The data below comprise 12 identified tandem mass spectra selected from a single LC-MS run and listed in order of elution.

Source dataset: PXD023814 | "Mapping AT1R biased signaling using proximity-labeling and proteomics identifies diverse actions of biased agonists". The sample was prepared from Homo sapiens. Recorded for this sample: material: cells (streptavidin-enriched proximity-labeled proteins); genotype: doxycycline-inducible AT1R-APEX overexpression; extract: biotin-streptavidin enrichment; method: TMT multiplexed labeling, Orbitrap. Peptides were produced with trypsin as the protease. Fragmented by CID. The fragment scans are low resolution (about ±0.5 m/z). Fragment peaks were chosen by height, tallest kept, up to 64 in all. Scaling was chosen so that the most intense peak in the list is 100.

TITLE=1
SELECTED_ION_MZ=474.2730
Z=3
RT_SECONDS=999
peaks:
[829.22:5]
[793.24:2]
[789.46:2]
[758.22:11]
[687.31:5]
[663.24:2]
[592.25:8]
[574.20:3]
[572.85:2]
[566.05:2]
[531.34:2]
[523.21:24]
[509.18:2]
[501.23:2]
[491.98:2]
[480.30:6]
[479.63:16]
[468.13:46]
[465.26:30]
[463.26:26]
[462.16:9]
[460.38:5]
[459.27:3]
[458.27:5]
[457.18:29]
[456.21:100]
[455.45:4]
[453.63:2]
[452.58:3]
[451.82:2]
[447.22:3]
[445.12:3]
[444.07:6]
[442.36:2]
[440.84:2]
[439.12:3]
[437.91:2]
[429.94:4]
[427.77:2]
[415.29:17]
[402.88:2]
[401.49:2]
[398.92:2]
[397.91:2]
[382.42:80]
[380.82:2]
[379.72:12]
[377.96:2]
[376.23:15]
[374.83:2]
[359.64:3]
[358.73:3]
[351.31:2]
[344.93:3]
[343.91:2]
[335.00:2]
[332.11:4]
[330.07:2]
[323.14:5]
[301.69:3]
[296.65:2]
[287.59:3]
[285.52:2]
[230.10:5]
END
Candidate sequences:
#1 (+229.16)-EQSLAAESK(+229.16)	99%
Fragment matches: 332.11 -> y(4)²⁺, 376.23 -> y(1), 379.72 -> b(5)²⁺, 415.29 -> b(6)²⁺ or y(6)-H2O²⁺, 463.26 -> y(2), 479.63 -> b(7)²⁺, 574.20 -> b(3), 592.25 -> y(3), 687.31 -> b(4), 758.22 -> b(5)

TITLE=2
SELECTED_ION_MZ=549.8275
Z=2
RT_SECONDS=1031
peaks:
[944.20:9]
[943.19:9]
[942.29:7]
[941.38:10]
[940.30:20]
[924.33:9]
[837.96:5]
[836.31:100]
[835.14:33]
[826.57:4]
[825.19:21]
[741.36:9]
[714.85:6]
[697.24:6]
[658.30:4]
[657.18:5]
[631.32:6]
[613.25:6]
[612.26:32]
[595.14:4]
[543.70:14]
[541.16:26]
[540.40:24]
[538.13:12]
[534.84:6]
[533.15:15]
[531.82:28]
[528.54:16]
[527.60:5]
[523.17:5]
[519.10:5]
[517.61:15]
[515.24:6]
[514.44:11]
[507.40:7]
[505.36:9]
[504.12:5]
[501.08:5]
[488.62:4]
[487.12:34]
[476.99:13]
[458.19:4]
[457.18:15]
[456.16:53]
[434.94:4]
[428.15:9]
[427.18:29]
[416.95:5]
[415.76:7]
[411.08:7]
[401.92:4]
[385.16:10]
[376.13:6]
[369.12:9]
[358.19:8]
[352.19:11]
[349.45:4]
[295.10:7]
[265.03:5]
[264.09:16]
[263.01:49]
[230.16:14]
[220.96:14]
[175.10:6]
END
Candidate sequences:
#1 (+229.16)-QEPLQVR	98%
Fragment matches: 175.10 -> y(1), 358.19 -> b(1), 385.16 -> y(3)-NH3, 487.12 -> b(2), 612.26 -> y(5), 613.25 -> y(5) 13C, 697.24 -> b(4), 741.36 -> y(6), 825.19 -> b(5), 924.33 -> b(6)

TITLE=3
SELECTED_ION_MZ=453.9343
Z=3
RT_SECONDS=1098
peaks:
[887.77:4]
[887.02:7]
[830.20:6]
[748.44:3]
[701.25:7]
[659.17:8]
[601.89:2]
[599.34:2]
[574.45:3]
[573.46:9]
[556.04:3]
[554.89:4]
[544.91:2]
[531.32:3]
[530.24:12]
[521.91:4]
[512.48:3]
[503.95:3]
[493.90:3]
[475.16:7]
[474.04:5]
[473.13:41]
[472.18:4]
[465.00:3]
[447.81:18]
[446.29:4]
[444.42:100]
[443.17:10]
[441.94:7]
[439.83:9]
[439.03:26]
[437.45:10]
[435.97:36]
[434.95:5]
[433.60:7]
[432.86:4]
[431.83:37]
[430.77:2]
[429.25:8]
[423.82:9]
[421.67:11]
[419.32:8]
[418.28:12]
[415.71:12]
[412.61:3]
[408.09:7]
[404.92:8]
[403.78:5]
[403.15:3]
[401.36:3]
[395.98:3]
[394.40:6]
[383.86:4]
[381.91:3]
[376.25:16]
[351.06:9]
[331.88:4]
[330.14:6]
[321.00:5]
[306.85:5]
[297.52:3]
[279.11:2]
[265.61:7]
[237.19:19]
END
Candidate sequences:
#1 (+229.16)-ETLQEGPK(+229.16)	99%
Fragment matches: 237.19 -> y(2)²⁺, 330.14 -> y(4)²⁺, 351.06 -> b(4)²⁺, 376.25 -> y(1), 415.71 -> b(5)²⁺, 444.42 -> b(6)²⁺, 447.81 -> p-H2O³⁺, 473.13 -> y(2), 474.04 -> y(2) 13C, 530.24 -> y(3), 531.32 -> y(3) 13C, 573.46 -> b(3), 574.45 -> b(3) 13C, 659.17 -> y(4), 701.25 -> b(4), 830.20 -> b(5)

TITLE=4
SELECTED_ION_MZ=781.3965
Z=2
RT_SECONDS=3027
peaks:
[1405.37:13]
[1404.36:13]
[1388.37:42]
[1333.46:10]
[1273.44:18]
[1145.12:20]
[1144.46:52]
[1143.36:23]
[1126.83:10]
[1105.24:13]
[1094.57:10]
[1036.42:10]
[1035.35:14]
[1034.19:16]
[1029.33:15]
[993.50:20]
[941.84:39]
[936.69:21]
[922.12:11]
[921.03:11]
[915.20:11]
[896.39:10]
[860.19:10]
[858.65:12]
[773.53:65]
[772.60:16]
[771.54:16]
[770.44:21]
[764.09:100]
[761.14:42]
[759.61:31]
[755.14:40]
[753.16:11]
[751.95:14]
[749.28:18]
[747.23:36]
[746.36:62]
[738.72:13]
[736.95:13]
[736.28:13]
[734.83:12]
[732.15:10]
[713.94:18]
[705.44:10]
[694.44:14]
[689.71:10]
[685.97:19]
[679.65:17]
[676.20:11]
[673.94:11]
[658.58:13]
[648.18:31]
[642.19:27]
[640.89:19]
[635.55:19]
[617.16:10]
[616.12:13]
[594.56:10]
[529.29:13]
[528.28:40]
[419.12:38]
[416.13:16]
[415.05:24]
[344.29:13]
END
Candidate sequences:
#1 (+229.16)-NAIINC(+57.02)LDEDR	90%
Fragment matches: 344.29 -> b(1), 415.05 -> b(2), 419.12 -> y(3), 528.28 -> b(3), 529.29 -> b(3) 13C, 755.14 -> b(5), 915.20 -> b(6), 921.03 -> y(7), 1034.19 -> y(8), 1143.36 -> b(8)

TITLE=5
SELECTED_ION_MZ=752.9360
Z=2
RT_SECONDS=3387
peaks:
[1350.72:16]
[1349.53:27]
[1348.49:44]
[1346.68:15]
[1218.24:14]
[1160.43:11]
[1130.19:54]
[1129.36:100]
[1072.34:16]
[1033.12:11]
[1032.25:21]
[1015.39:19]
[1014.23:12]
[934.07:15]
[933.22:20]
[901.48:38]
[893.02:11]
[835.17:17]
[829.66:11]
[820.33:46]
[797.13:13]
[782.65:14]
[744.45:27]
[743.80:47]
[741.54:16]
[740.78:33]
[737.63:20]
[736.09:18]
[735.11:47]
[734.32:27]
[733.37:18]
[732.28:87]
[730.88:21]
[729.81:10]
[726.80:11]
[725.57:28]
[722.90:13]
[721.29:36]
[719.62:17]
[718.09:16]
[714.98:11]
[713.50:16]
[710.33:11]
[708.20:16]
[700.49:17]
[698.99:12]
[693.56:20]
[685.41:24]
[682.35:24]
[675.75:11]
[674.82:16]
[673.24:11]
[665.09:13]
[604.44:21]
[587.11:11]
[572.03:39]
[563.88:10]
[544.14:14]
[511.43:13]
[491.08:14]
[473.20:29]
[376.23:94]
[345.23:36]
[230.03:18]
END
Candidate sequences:
#1 (+229.16)-DQVISELDK(+229.16)	99%
Fragment matches: 345.23 -> b(1), 376.23 -> y(1), 473.20 -> b(2), 491.08 -> y(2), 544.14 -> a(3), 572.03 -> b(3) or y(8)-H2O²⁺, 604.44 -> y(3), 685.41 -> b(4), 743.80 -> p-H2O²⁺, 820.33 -> y(5), 901.48 -> b(6), 1129.36 -> b(8), 1130.19 -> b(8) 13C, 1160.43 -> y(8)

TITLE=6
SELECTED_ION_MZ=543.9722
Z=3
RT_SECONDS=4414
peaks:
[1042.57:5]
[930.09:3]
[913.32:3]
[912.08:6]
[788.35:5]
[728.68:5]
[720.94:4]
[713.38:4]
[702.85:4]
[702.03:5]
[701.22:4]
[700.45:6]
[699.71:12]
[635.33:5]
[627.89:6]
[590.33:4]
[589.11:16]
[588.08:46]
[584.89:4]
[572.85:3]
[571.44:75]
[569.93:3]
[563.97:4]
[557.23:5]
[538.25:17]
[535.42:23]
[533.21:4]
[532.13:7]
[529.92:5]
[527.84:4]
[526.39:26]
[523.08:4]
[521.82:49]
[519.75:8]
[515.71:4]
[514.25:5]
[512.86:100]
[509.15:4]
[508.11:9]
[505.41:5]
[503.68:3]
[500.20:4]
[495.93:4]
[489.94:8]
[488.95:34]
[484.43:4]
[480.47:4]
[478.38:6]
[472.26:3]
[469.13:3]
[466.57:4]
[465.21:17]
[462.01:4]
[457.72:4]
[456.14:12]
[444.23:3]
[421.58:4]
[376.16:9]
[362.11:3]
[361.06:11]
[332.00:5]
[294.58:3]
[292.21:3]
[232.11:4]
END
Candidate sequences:
#1 (+229.16)-ALGLEESLVQEGR	99%
Fragment matches: 232.11 -> y(2), 361.06 -> y(3), 362.11 -> y(3) 13C, 456.14 -> b(7)-H2O²⁺, 465.21 -> b(7)²⁺, 488.95 -> y(4), 489.94 -> y(4) 13C, 512.86 -> b(8)-H2O²⁺, 521.82 -> b(8)²⁺, 571.44 -> b(9)²⁺, 588.08 -> y(5), 589.11 -> y(5) 13C, 699.71 -> b(11)²⁺, 713.38 -> b(5), 788.35 -> y(7), 1042.57 -> b(8)

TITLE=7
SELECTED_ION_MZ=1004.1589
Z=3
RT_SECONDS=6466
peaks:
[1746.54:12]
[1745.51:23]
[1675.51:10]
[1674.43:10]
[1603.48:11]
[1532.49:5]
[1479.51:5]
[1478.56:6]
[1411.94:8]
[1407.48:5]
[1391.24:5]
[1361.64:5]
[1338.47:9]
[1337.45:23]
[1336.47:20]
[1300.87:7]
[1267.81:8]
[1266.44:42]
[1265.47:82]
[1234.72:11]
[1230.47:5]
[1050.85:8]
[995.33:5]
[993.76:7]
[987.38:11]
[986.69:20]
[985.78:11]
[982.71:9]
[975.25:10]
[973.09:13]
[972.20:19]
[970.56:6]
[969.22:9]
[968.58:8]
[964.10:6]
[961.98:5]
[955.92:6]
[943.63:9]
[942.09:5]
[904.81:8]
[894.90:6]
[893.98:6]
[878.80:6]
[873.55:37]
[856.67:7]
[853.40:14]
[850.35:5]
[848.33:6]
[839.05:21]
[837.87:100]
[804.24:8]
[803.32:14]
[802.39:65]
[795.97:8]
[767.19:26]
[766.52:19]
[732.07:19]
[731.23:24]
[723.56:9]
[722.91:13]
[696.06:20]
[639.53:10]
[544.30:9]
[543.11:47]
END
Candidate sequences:
#1 (+229.16)-AASGEDSTEEALAAAAAPWEGGPVPGVDR	90%
Fragment matches: 543.11 -> y(5), 544.30 -> y(5) 13C, 766.52 -> y(16)-H2O²⁺ or b(14)²⁺, 802.39 -> b(15)²⁺, 837.87 -> b(16)²⁺, 853.40 -> y(9), 873.55 -> b(17)²⁺, 893.98 -> y(19)-H2O²⁺, 1234.72 -> b(24)²⁺, 1265.47 -> y(12), 1266.44 -> y(12) 13C, 1336.47 -> y(13), 1407.48 -> y(14), 1478.56 -> y(15), 1479.51 -> y(15) 13C, 1532.49 -> b(14), 1603.48 -> b(15), 1745.51 -> b(17), 1746.54 -> b(17) 13C

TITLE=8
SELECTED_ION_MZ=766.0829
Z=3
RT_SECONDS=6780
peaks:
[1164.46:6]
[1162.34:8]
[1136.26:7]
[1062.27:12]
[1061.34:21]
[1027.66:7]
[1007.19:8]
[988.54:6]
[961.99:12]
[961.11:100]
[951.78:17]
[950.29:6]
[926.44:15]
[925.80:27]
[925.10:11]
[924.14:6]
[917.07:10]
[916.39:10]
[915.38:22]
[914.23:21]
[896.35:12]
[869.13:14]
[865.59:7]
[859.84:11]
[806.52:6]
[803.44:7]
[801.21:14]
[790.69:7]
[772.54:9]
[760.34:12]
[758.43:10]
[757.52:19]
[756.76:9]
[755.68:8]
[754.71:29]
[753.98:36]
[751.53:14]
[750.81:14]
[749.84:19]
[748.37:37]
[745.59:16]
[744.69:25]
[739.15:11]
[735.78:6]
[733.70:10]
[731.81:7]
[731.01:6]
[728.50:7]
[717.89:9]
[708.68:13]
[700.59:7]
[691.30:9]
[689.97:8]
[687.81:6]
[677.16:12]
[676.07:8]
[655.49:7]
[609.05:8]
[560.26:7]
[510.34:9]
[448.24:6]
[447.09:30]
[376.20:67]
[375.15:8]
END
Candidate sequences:
#1 (+229.16)-TEEVLLFTDQTDDLAK(+229.16)	99%
Fragment matches: 376.20 -> y(1), 447.09 -> y(2), 448.24 -> y(2) 13C, 510.34 -> y(7)²⁺, 560.26 -> y(3), 744.69 -> b(11)-H2O²⁺, 748.37 -> y(11)²⁺, 753.98 -> b(11)²⁺, 801.21 -> b(5), 859.84 -> b(13)-H2O²⁺, 869.13 -> b(13)²⁺, 896.35 -> b(6)-H2O, 914.23 -> b(6), 925.80 -> b(14)²⁺, 951.78 -> b(15)-H2O²⁺, 961.11 -> b(15)²⁺, 1061.34 -> b(7), 1062.27 -> b(7) 13C, 1162.34 -> b(8)

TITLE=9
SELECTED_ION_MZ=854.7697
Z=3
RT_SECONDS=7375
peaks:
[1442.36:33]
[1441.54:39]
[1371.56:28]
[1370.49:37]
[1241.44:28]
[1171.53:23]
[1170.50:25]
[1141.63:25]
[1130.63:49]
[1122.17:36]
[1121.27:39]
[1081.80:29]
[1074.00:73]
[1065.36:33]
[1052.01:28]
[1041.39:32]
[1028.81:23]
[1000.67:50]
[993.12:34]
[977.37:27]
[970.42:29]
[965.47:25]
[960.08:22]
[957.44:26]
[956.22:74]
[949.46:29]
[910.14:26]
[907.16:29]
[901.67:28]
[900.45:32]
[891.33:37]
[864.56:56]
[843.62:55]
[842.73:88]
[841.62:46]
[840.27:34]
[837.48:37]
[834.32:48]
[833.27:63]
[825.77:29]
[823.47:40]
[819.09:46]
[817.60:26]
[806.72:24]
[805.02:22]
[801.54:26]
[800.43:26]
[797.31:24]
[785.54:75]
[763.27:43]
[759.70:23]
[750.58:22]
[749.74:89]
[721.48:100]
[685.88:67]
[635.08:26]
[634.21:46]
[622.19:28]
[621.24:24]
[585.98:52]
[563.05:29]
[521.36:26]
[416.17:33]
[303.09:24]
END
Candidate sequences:
#1 (+229.16)-VSLQALEAEAEAGAETEAM(+15.99)LQR	99%
Fragment matches: 303.09 -> y(2), 416.17 -> y(3) or b(2), 521.36 -> b(8)²⁺, 563.05 -> y(4), 621.24 -> b(10)²⁺, 634.21 -> y(5), 685.88 -> b(11)²⁺, 721.48 -> b(12)²⁺, 749.74 -> b(13)²⁺, 763.27 -> y(6), 785.54 -> b(14)²⁺, 797.31 -> y(15)²⁺, 841.62 -> b(6), 864.56 -> y(7), 891.33 -> b(16)-H2O²⁺, 900.45 -> b(16)²⁺, 965.47 -> b(17)²⁺, 970.42 -> b(7), 993.12 -> y(8), 1000.67 -> b(18)²⁺, 1041.39 -> b(8), 1074.00 -> y(20)²⁺ or b(19)²⁺, 1121.27 -> y(10), 1130.63 -> b(20)²⁺, 1170.50 -> b(9), 1171.53 -> b(9) 13C, 1241.44 -> b(10), 1370.49 -> b(11), 1371.56 -> b(11) 13C, 1441.54 -> b(12), 1442.36 -> b(12) 13C

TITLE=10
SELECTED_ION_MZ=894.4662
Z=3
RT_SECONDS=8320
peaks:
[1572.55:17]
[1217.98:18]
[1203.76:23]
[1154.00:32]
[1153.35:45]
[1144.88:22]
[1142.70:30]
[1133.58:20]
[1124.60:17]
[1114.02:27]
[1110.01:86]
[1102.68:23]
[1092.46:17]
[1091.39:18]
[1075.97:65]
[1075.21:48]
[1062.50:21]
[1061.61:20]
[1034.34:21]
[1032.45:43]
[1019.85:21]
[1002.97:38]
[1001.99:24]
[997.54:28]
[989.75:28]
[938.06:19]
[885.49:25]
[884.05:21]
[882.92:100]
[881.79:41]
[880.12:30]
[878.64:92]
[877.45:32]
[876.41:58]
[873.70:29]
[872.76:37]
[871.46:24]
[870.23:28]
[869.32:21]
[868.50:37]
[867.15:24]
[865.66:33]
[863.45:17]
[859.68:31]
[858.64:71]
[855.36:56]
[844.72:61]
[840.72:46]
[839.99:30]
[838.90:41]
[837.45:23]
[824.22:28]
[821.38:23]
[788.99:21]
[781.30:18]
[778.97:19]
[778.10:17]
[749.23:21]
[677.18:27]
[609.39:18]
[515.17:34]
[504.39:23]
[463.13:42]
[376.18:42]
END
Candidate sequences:
#1 (+229.16)-VDSPVIFDLEDLDSETDVSK(+229.16)	90%
Fragment matches: 376.18 -> y(1), 463.13 -> y(2), 778.10 -> b(12)-H2O²⁺, 840.72 -> b(6), 844.72 -> b(13)²⁺, 1002.97 -> b(16)²⁺, 1075.97 -> y(17)²⁺, 1102.68 -> b(8), 1110.01 -> b(18)²⁺, 1144.88 -> b(19)-H2O²⁺, 1154.00 -> b(19)²⁺

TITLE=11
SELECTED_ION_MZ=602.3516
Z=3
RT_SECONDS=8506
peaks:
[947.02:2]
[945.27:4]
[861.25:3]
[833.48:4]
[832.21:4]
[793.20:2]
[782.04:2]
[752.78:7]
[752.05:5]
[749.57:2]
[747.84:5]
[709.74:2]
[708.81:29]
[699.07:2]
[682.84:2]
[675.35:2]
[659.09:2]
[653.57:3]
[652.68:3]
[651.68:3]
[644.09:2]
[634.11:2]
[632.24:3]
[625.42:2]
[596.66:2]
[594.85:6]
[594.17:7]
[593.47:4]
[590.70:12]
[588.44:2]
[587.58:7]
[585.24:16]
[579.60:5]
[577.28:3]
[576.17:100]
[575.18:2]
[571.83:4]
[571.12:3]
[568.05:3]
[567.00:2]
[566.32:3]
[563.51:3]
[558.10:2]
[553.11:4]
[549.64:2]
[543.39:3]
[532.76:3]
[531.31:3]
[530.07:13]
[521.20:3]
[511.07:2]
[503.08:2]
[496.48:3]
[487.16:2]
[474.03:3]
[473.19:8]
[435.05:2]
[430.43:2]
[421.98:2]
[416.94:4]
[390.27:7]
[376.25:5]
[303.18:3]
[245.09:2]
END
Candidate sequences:
#1 (+229.16)-IQTFLLLDEISQR	90%
Fragment matches: 303.18 -> y(2), 390.27 -> y(3), 473.19 -> b(6)²⁺, 503.08 -> y(4), 530.07 -> b(7)²⁺, 632.24 -> y(5), 708.81 -> b(10)²⁺

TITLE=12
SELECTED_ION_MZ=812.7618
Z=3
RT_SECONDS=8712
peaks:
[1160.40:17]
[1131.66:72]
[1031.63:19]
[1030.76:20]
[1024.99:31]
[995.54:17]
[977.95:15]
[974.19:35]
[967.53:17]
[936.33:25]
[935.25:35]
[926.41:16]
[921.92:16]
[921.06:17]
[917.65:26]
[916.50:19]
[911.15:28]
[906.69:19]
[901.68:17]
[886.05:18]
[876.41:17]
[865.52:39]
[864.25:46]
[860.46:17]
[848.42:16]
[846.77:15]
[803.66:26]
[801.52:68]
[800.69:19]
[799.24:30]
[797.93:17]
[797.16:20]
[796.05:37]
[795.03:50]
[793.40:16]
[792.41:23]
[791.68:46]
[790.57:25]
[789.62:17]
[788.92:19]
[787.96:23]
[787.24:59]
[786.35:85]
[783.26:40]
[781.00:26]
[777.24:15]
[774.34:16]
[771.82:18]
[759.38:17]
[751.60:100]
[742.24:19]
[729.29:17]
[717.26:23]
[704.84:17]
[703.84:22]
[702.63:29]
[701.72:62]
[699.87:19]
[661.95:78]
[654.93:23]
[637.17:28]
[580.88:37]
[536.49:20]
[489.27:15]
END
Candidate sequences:
#1 (+229.16)-LLLEAM(+15.99)DELEVAFNNTNVR	90%
Fragment matches: 489.27 -> y(4), 701.72 -> b(10)²⁺, 717.26 -> y(6), 751.60 -> b(11)²⁺, 860.46 -> b(13)²⁺, 864.25 -> y(7), 916.50 -> b(6), 917.65 -> b(14)²⁺, 935.25 -> y(8), 936.33 -> y(8) 13C, 1024.99 -> b(16)²⁺, 1131.66 -> b(18)²⁺